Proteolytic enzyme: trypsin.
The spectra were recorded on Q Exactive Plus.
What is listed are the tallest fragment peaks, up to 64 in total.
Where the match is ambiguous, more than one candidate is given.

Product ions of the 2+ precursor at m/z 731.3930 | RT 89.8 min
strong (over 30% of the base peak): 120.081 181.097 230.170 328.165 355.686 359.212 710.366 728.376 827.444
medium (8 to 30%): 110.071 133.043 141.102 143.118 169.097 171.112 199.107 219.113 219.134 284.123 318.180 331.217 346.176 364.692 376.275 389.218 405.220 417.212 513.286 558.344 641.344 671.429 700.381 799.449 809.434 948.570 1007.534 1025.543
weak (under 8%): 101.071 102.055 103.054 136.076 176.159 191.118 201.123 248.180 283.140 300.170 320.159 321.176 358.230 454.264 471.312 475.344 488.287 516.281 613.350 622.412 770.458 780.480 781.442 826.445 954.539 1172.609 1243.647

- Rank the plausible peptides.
  [TMT6plex]-EPGQSVPTFAVT
Certainty: 99%

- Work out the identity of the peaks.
  imm Q: 101.071
y1-H2O: 102.055
imm F: 120.081
internal AV-CO: 143.118
internal AV: 171.112
internal PT-H2O: 181.097
internal FA-CO: 191.118
internal PT: 199.107
y2-H2O: 201.123
internal FA: 219.113
y2: 219.134
cleaved tag: 230.170
internal PGQ: 283.140
internal FAV: 318.180
internal TFA: 320.159
internal PTF-H2O: 328.165
a1: 331.217
internal PTF: 346.176
b1: 359.212
internal PTFA: 417.212
b3: 513.286
internal PTFAV: 516.281
a4: 613.350
b4: 641.344
a5: 700.381
b5-H2O: 710.366
b5: 728.376
a6: 799.449
b6-H2O: 809.434
b6: 827.444
b8-H2O: 1007.534
b8: 1025.543
b9: 1172.609
b10: 1243.647

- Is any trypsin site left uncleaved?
  There are none.